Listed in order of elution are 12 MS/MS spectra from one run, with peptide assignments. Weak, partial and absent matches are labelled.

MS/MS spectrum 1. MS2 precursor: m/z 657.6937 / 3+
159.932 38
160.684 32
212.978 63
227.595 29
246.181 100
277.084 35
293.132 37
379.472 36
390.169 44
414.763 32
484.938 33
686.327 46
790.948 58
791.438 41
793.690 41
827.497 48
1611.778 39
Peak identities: y2+ (246.181) | b2+ (277.084) | b3+ (390.169) | y14++ (790.948) | y7+ (827.497)
Leading candidate: M(+15.99)EIATKEPLNPIKQDVK selected as M+1 [highly likely, 85%]
Elemental formula: C86H148N22O28S | Calculated monoisotopic mass: 1969.0554 Da | Protein's organism: Bos taurus | Precursor neutral mass: 1970.059 Da (M+1 peak)

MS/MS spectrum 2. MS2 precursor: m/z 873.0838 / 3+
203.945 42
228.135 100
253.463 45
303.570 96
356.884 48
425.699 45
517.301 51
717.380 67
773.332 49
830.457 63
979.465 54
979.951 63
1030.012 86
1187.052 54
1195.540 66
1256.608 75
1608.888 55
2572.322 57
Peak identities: b2+ (228.135) | y4+ (517.301) | y6+ (717.380) | y7+ (830.457) | y18++ (979.465) | y19++ (1030.012) | y11+ (1256.608)
Leading candidate: LNSNETGTTQQSVSDSHLAELQEK selected as M+1 [more likely than not, 80%] or LNSN(+0.98)ETGTTQQSVSDSHLAELQEK [less likely, 10%]
The extra dalton could be deamidation or an isotope peak.
Protein's organism: Bos taurus | Precursor neutral mass: 2616.230 Da (M+1 peak)

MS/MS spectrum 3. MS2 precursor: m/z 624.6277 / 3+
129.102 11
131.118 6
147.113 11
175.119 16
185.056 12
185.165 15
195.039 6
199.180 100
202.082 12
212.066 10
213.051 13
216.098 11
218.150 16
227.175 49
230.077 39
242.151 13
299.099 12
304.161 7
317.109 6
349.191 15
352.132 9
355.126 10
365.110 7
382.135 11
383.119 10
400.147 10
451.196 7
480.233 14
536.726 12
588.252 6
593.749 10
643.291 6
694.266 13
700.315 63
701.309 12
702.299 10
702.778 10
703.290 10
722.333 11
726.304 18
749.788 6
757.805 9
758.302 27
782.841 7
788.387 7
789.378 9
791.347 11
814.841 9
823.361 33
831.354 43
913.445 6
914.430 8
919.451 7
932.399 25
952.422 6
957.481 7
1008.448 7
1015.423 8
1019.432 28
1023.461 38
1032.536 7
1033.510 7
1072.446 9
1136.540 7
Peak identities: y1+ (175.119) | a2+ (199.180) | b2+ (227.175) | y2+ (304.161) | y3+ (451.196) | y9++ (536.726) | y4+ (588.252) | y10++ (593.749) | y11-NH3++ (694.266) | y5+ (702.299) | y11++ (702.778) | y12-H2O++ (757.805) | y12-NH3++ (758.302) | y13-NH3++ (814.841) | y13++ (823.361) | y9-CH4SO+ (1008.448) | y8+ (1015.423) | y9+ (1072.446)
Leading candidate: LIIQW(+31.99)NGPESNHM(+15.99)ER [highly likely, 90%]
Elemental formula: C79H122N24O27S | Calculated monoisotopic mass: 1870.8632 Da | Protein's organism: Bos taurus | Precursor neutral mass: 1870.861 Da

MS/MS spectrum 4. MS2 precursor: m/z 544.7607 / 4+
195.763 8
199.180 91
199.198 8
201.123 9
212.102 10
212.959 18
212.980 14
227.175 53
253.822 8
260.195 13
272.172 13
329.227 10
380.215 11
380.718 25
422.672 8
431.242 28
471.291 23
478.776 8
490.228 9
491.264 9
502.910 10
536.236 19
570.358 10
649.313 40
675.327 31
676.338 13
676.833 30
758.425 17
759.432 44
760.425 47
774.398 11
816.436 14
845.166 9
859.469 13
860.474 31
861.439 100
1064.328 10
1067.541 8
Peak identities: y2+ (260.195) | y4+ (471.291) | b4+ (536.236) | y5+ (570.358) | b5+ (649.313) | y12++ (676.833) | y7+ (816.436) | y9+ (1067.541)
Leading candidate: KYEDIC(+71.04)PSTHNMDVPNIK selected as M+1 [highly likely, 90%]
Elemental formula: C93H147N25O31S2 | Calculated monoisotopic mass: 2174.0136 Da | Precursor neutral mass: 2175.014 Da (M+1 peak)

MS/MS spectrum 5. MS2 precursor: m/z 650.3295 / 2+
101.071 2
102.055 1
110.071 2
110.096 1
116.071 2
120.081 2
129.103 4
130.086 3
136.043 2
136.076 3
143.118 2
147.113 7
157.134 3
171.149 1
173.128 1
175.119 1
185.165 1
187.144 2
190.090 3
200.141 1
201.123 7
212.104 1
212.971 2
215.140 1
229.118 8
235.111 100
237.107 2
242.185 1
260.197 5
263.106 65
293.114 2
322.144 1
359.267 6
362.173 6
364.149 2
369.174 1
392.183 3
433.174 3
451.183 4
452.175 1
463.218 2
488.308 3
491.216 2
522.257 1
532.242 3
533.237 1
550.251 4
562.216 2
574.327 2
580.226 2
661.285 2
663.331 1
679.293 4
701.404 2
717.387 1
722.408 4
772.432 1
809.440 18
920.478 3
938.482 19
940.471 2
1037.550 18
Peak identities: imm E (102.055) | y1-H2O+ (129.103) | y1-NH3+ (130.086) | a1+ (136.043) | imm Y (136.076) | y1+ (147.113) | int(VE-CO) (201.123) | int(VE) (229.118) | a2+ (235.111) | y2-H2O+ (242.185) | y2+ (260.197) | b2+ (263.106) | int(YE) (293.114) | y3+ (359.267) | b3+ (362.173) | int(AYE) (364.149) | int(YEV) (392.183) | int(ESAY) (451.183) | a4+ (463.218) | y4+ (488.308) | b4+ (491.216) | y6+ (722.408) | y7+ (809.440) | y8-H2O+ (920.478) | y8+ (938.482) | y9+ (1037.550)
Leading candidate: M(+31.99)VVESAYEVIK [highly likely, 85%]
Elemental formula: C57H94N12O20S | Calculated monoisotopic mass: 1298.6428 Da | Protein's organism: Bos taurus | Precursor neutral mass: 1298.644 Da

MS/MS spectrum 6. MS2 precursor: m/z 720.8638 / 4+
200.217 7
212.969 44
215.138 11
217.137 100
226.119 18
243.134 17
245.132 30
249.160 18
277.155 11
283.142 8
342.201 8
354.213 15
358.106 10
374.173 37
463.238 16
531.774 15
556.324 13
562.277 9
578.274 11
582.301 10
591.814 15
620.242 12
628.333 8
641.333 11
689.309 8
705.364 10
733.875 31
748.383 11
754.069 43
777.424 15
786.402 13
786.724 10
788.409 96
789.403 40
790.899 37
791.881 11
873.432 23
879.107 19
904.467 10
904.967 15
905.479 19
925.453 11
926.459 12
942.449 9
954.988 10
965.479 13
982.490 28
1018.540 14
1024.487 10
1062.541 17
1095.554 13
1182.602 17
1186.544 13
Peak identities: int(LE-CO) (215.138) | a2+ (217.137) | int(PQ) (226.119) | int(LE) (243.134) | b2+ (245.132) | int(PQK) (354.213) | b3+ (374.173) | y9++ (463.238) | y6+ (578.274) | y12++ (591.814) | b5+ (620.242) | y13++ (641.333) | y15++ (705.364) | y16++ (733.875) | y23+++ (754.069) | y8+ (788.409) | y17++ (790.899) | y26+++ (879.107) | y19++ (904.467) | y19++ isotope (904.967) | y9+ (925.453) | y9+ isotope (926.459) | y10-NH3+ (965.479) | y10+ (982.490) | y11+ (1095.554) | y12+ (1182.602) | b10+ (1186.544)
Leading candidate: MLEMDPQKVNINGGAVSLGHPIGMSGAR selected as M+1 [highly likely, 95%]
Elemental formula: C121H203N37O38S3 | Calculated monoisotopic mass: 2878.4252 Da | Protein's organism: Bos taurus | Precursor neutral mass: 2879.426 Da (M+1 peak)

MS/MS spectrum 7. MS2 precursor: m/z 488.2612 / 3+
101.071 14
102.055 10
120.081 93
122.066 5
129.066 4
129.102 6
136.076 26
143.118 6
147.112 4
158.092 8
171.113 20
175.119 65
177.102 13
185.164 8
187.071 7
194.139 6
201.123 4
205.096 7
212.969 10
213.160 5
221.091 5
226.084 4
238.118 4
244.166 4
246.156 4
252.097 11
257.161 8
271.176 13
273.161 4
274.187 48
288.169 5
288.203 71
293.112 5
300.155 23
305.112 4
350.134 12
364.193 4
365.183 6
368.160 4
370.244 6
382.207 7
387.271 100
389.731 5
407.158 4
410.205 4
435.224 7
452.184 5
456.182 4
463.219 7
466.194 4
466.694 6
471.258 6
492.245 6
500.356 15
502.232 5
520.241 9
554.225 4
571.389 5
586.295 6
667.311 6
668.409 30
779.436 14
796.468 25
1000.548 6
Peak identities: imm Q (101.071) | imm E (102.055) | imm F (120.081) | imm Y (136.076) | a2+ (143.118) | y1-NH3+ (158.092) | b2+ (171.113) | y1+ (175.119) | int(GF-CO) (177.102) | int(IV-CO) (185.164) | int(GE) (187.071) | y3++ (194.139) | int(GF) (205.096) | int(IV) (213.160) | int(YG) (221.091) | int(QN(-17.03)) (226.084) | y2-NH3+ (257.161) | y2+ (274.187) | int(EY) (293.112) | b3+ (300.155) | int(GEY) (350.134) | int(YGF) (368.160) | y3-NH3+ (370.244) | y3+ (387.271) | int(GEYG) (407.158) | int(QN(-17.03)AL) (410.205) | a4+ (435.224) | b4+ (463.219) | a5+ (492.245) | y4+ (500.356) | b5-H2O+ (502.232) | b5+ (520.241) | y5+ (571.389) | b6+ (667.311) | y6+ (668.409) | y7-NH3+ (779.436) | y7+ (796.468) | y9+ (1000.548)
Leading candidate: LGEYGFQN(-17.03)ALIVR [more likely than not, 70%]
Precursor neutral mass: 1461.762 Da

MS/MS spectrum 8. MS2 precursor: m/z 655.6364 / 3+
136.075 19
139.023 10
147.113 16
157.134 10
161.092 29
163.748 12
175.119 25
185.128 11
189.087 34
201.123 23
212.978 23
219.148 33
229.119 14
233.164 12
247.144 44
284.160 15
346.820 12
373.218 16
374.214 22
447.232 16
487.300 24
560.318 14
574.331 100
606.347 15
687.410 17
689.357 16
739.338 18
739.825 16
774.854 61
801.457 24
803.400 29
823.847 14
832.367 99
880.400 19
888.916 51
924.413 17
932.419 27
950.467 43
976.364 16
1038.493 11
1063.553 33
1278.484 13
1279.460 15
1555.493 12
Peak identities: imm Y (136.075) | int(LA-CO) (157.134) | a2+ (161.092) | y1+ (175.119) | int(LA) (185.128) | b2+ (189.087) | int(SI) (201.123) | int(ID) (229.119) | b3-H2O+ (284.160) | y3+ (374.214) | y4+ (487.300) | y5+ (574.331) | y6+ (687.410) | y12++ (739.338) | y13++ (774.854) | y7+ (801.457) | y14-NH3++ (823.847) | y14++ (832.367) | y15-NH3++ (880.400) | y15++ (888.916) | y16++ (932.419) | y9+ (1063.553) | b11+ (1278.484)
Leading candidate: TSIDAYDNFDNISLAQR and a sodium ion in place of a proton (+21.982 Da), position not fixed by the fragments [highly likely, 90%]
Protein's organism: Bos taurus | Precursor neutral mass: 1963.887 Da

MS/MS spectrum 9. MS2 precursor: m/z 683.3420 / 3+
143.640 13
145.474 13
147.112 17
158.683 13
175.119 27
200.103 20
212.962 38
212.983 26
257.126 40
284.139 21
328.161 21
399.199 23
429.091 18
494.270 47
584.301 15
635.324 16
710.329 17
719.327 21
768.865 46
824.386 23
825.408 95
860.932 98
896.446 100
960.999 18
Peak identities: y1+ (175.119) | int(AQ) (200.103) | b3+ (257.126) | b4+ (328.161) | b5+ (399.199) | y4+ (494.270) | y12-H2O++ (710.329) | y12++ (719.327) | y13++ (768.865) | y7+ (824.386) | y14++ (825.408) | y15++ (860.932) | y16++ (896.446)
Leading candidate: GAQAAIVVYDITNTDTFAR + a sodium ion in place of a proton (+21.982 Da) (site open) [about even, 40%]
Precursor neutral mass: 2047.004 Da

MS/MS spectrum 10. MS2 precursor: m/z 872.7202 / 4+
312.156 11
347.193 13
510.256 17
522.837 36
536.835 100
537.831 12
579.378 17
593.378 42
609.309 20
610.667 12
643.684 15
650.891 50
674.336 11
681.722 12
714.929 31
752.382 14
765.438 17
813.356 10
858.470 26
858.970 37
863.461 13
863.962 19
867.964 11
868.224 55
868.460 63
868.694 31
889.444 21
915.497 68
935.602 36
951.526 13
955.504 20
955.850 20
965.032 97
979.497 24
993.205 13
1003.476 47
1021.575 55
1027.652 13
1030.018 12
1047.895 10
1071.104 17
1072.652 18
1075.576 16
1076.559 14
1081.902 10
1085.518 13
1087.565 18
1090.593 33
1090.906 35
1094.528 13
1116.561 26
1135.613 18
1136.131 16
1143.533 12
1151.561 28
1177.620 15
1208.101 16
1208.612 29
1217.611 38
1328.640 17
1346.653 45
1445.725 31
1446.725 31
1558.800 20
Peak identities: y3+ (347.193) | y4+ (510.256) | b9++ (536.835) | b10++ (593.378) | y10++ (609.309) | b16+++ (610.667) | b17+++ (643.684) | b11++ (650.891) | b12++ (714.929) | y6+ (752.382) | b13++ (765.438) | b15++ (858.470) | b15++ isotope (858.970) | precursor-H2O++++ (867.964) | precursor-NH3++++ (868.224) | y7+ (889.444) | b16++ (915.497) | b8+ (935.602) | b25+++ (955.504) | b17++ (965.032) | y17++ (979.497) | b26+++ (993.205) | y8+ (1003.476) | b18++ (1021.575) | y18++ (1030.018) | b19++ (1071.104) | b9+ (1072.652) | y19-NH3++ (1085.518) | b28+++ (1090.593) | y9+ (1116.561) | b20++ (1135.613) | y20++ (1151.561) | b21-NH3++ (1177.620) | y21++ (1208.101) | y21++ isotope (1208.612) | y10+ (1217.611) | y11-H2O+ (1328.640) | y11+ (1346.653) | y12+ (1445.725) | y12+ isotope (1446.725) | y13+ (1558.800)
Leading candidate: VKLERPVIHIDQTGENVLVETLNHELYEAK selected as M+1 [almost certain, 99%]
Elemental formula: C155H252N42O49 | Calculated monoisotopic mass: 3485.8518 Da | Protein's organism: Bos taurus | Precursor neutral mass: 3486.852 Da (M+1 peak)

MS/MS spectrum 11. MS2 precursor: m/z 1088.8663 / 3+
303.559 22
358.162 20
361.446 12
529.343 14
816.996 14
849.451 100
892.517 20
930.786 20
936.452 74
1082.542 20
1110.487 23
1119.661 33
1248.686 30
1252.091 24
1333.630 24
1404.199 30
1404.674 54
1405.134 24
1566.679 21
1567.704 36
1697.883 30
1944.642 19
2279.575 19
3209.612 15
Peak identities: int(LED) (358.162) | y4+ (529.343) | y14++ (849.451) | y7+ (892.517) | y18++ (1082.542) | y9+ (1119.661) | y10+ (1248.686) | y24++ (1404.199) | b14+ (1566.679) | y14+ (1697.883)
Leading candidate: VLEDPSDDTKGFFDPNTHENLTYVQLLR selected as M+1 [highly likely, 90%]
Elemental formula: C145H219N37O49 | Calculated monoisotopic mass: 3262.5782 Da | Protein's organism: Bos taurus | Precursor neutral mass: 3263.577 Da (M+1 peak)

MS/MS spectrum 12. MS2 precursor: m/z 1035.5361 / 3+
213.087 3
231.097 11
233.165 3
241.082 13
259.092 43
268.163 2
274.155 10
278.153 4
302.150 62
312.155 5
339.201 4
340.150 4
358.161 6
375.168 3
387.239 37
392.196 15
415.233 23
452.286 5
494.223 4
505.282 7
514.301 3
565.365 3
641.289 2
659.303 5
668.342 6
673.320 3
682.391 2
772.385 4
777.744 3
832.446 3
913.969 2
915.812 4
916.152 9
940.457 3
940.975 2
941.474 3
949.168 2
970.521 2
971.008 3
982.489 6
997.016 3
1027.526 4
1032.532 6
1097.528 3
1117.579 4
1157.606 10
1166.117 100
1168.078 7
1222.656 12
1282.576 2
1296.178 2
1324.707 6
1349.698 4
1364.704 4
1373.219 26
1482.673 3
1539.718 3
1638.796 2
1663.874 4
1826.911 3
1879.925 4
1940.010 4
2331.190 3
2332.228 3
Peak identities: a2+ (231.097) | b2-H2O+ (241.082) | b2+ (259.092) | int(IPG) (268.163) | y2+ (278.153) | int(PGF) (302.150) | int(PGLA) (339.201) | b3-H2O+ (340.150) | b3+ (358.161) | y3-NH3+ (375.168) | y3+ (392.196) | int(PGFI) (415.233) | int(PGLAI) (452.286) | b5-H2O+ (494.223) | y4+ (505.282) | b6-H2O+ (641.289) | b6+ (659.303) | y5+ (668.342) | b7+ (772.385) | y25+++ (915.812) | y25+++ isotope (916.152) | y16++ (940.457) | y8+ (982.489) | y17++ (997.016) | y18++ (1032.532) | y9+ (1097.528) | y20++ (1117.579) | y21-NH3++ (1157.606) | y21++ (1166.117) | y22++ (1222.656) | y23++ (1296.178) | y24++ (1324.707) | y25-NH3++ (1364.704) | y25++ (1373.219) | y13+ (1539.718) | y14+ (1638.796) | y16+ (1879.925) | y21+ (2331.190)
Leading candidate: EEVPGFIPGLAILQVGNRDDSNLYINMK selected as M+2 [almost certain, 99%]
Elemental formula: C138H220N36O43S | Calculated monoisotopic mass: 3101.5856 Da | Protein's organism: Bos taurus | Precursor neutral mass: 3103.586 Da (M+2 peak)

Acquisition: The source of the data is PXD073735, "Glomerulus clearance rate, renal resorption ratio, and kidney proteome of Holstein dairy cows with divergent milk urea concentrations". Sample species: Bos taurus. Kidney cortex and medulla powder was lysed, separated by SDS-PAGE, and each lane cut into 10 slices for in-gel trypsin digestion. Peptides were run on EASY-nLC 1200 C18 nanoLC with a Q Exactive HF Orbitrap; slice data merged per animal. Recorded for this sample: strain: German Holstein; material: kidney cortex and medulla; medium: total mixed ration, 15% crude protein. Protease for the digest: trypsin. Measurements were performed with Q Exactive HF as the instrument.